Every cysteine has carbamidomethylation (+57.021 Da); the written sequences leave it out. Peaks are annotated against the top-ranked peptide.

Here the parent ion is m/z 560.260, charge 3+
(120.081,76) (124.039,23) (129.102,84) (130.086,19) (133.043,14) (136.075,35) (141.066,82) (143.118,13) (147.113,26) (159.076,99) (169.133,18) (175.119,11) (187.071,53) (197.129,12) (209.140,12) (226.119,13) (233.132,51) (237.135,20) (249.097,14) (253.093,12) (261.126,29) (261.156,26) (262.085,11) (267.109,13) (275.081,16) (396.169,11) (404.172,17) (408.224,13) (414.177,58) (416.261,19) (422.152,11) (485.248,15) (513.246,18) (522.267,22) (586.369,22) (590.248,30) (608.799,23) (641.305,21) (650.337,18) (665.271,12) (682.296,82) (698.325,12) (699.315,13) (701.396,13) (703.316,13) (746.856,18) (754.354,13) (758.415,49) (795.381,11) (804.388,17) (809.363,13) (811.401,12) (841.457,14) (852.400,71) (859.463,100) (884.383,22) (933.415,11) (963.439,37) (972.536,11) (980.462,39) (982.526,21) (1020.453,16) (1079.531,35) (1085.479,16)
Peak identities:
147.113 → y1 +K
261.156 → y2 +N
408.224 → y3 +F
522.267 → y4 +N
682.296 → y5 +C
795.381 → y6 +L
852.400 → y7 +G
980.462 → y8 +Q
1079.531 → y9 +V
608.799 → y10^2 +H
746.856 → y12^2 +FE
187.071 → b2 +GE
699.315 → b6
884.383 → b8 +QG
129.102 → y1-H2O
130.086 → y1-NH3
665.271 → y5-NH3
963.439 → y8-NH3
809.363 → b7-H2O
159.076 → a2
209.140 → int(HV-CO)
237.135 → int(HV)
249.097 → int(EH-H2O)
267.109 → int(EH)
275.081 → int(CN)
396.169 → int(FEH-H2O)
414.177 → int(FEH)
422.152 → int(CNF)
513.246 → int(FEHV)
120.081 → imm. F
133.043 → imm. C(cam)
First choice: GEFEHVQGLCNFNK [confident, 99%]
Modified residues: only the fixed ones
Molecular formula: C73H107N21O23S
Theoretical neutral mass: 1677.7569 Da
Backbone bonds with an ion: 11 of 13
Protein match: Lysyl-tRNA synthetase (SMACR_00209, A0A8S9A8Y3)
Residues: 104-117
Order not shown by the fragments: G1-E2, F3-E4

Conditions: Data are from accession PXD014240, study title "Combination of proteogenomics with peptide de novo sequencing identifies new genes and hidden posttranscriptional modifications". Sampled organism(s): Sordaria macrospora. Experimental condition: strain: R19027 (wild type); genotype: wild type; genome: PRJNA391581; material: mycelium; time: 7 days; medium: BMM liquid medium; method: trypsin digestion, pH 8. The proteins were cleaved with trypsin.